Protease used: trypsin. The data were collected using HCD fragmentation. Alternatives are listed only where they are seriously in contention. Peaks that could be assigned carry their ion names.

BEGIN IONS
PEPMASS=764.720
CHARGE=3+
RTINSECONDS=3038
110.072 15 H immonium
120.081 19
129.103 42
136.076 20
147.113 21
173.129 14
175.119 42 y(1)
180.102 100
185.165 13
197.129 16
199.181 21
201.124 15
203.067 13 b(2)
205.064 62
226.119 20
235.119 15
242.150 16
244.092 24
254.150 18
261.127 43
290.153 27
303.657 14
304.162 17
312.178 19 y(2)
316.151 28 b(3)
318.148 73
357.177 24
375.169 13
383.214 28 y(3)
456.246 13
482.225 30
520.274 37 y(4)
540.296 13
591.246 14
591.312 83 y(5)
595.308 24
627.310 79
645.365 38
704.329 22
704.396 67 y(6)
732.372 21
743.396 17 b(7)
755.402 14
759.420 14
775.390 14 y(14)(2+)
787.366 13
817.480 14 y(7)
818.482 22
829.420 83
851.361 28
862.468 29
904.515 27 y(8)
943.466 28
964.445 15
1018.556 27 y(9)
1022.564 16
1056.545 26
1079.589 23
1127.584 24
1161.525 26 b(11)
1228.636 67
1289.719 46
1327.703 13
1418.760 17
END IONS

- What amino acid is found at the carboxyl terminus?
  Arginine, i.e. R.

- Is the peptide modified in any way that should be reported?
  Nope.

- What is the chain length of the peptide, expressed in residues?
  21 residues long.

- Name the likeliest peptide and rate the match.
  SDLADKLSTDDLNSLIAHAHR
Match confidence: 99%
Other possibilities: none found

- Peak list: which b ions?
  b2, b3, b7 and b11.

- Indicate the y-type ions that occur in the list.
  y1, y2, y3, y4, y5, y6, y7, y8, y9 and y14.